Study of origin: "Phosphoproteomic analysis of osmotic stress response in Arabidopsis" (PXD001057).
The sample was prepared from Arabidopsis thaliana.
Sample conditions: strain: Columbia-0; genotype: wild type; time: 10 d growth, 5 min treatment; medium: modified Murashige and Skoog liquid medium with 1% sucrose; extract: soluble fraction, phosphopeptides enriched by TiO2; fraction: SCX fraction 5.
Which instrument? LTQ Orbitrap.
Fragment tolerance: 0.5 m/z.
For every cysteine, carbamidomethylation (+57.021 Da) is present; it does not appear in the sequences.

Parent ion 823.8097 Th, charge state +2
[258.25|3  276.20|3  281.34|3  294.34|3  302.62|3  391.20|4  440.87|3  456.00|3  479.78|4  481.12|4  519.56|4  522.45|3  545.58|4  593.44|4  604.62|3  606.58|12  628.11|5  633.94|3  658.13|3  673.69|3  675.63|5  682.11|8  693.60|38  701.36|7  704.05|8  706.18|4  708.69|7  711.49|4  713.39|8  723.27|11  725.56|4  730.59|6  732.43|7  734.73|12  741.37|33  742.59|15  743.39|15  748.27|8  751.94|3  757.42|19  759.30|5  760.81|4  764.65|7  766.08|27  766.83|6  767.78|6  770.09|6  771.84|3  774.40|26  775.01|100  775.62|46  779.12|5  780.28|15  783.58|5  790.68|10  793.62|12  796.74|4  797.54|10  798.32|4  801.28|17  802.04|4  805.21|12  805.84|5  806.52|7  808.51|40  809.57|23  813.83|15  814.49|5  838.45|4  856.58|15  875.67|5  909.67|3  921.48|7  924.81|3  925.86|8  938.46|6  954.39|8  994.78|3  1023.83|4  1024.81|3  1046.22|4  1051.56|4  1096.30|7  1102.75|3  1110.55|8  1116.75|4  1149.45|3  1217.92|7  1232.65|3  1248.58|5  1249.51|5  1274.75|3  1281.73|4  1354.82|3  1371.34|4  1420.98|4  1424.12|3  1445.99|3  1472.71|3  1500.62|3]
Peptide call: AGGDES(+79.97)EIDSSQDEK, 0.99
Modified residues: phosphorylation on S6
Explained intensity: 34%
Cleavages seen: 6 of 14
Taxon: Arabidopsis thaliana
Precursor neutral mass: 1645.605 Da
Stretches of unproven order: A1-E7, Q12-D13, E14-K15
Identified fragments: {"258.25": "y2-H2O", "276.20": "y2", "519.56": "y4", "606.58": "y5", "693.60": "y6", "741.37": "b8-H3PO4", "775.01": "parent-H3PO4²⁺", "808.51": "y7", "809.57": "y7+i", "856.58": "b9-H3PO4", "921.48": "y8", "954.39": "b9", "1110.55": "b11-H2O", "1248.58": "y11-H3PO4"}